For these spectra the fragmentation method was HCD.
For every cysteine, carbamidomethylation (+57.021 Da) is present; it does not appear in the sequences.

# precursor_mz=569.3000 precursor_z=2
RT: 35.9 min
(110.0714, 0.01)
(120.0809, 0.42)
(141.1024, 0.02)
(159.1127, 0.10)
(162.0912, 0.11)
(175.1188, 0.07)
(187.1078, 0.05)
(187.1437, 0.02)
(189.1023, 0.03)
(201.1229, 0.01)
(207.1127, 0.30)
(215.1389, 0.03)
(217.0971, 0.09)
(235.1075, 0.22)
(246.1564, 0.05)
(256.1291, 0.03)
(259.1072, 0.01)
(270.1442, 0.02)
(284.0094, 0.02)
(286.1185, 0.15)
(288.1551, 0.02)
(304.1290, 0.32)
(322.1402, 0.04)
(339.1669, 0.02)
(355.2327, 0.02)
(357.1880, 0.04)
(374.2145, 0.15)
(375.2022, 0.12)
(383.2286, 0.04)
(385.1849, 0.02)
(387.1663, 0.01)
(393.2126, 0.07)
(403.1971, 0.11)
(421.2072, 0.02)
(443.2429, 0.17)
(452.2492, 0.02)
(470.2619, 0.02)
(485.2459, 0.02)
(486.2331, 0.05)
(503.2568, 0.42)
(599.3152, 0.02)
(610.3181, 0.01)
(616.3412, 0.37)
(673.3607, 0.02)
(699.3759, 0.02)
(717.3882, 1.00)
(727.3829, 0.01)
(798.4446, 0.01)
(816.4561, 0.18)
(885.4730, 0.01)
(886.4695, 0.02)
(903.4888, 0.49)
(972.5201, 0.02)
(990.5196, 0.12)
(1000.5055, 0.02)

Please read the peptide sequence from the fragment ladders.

Neutral precursor mass: 1136.585 Da, from m/z 569.3000 at charge 2+.

y series | from C-terminus | start H2O + H+ (19.018):
y1 175.1188: +156.1010 = R
y2 246.1564: +71.0376 = A
y3 374.2145: +128.0581 = Q
y4 503.2568: +129.0423 = E
y5 616.3412: +113.0844 = L/I
y6 717.3882: +101.0470 = T
y7 816.4561: +99.0679 = V
y8 903.4888: +87.0327 = S
y9 990.5196: +87.0308 = S
From: last y ion; to: whole peptide (MH+); difference: 147.07 = F

Beginning at a proton (1.007), read the b ions from the N-terminus:
b2 235.1075: +234.1002 = tentatively A + Y, or F + S, or H + P, order unknown
b3 322.1402: +87.0327 = S
b4 421.2072: +99.0670 = V

The spectrum is assigned to FSSVTLEQAR, calculated mass 1136.583 Da. Telling L from I takes more than these masses.

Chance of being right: 99%
Fragment annotation: 120.08 = immonium F, 159.11 = int SV-CO, 175.12 = y1, 187.11 = int SV, 187.14 = int TL-CO, 201.12 = int VT, 207.11 = a2, 215.14 = int TL, 217.10 = b2-H2O, 235.11 = b2, 246.16 = y2, 270.14 = int SVT-H2O, 288.16 = int SVT, 304.13 = b3-H2O, 322.14 = b3, 357.19 = y3-NH3, 374.21 = y3, 393.21 = a4, 403.20 = b4-H2O, 421.21 = b4, 443.24 = y8-H2O^2+, 452.25 = y8^2+, 485.25 = y4-H2O, 486.23 = y4-NH3, 503.26 = y4, 599.32 = y5-NH3, 616.34 = y5, 699.38 = y6-H2O, 717.39 = y6, 798.44 = y7-H2O, 816.46 = y7, 885.47 = y8-H2O, 886.47 = y8-NH3, 903.49 = y8, 990.52 = y9